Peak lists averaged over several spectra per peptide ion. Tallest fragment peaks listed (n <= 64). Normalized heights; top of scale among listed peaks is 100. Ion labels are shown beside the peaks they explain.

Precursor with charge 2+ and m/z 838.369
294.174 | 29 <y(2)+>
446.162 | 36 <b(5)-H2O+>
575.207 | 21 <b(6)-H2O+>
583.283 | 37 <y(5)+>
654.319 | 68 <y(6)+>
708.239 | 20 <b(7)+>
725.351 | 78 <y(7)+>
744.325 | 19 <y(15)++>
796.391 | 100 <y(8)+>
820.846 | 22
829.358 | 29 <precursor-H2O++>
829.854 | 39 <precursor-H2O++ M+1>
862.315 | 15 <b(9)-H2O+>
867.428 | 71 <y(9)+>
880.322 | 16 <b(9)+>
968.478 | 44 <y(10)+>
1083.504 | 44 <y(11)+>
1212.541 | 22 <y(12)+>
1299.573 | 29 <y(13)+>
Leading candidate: GMSTSEDTAAAASMAFK
How sure: 99%
Modifications: none
Chemical formula: C68H110N18O27S2
Theoretical neutral mass: 1674.7229 Da
Share of listed intensity explained: 97%
Backbone bonds with an ion: 11 of 16

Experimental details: Taxonomy: Zea mays. Fragmentation | CID.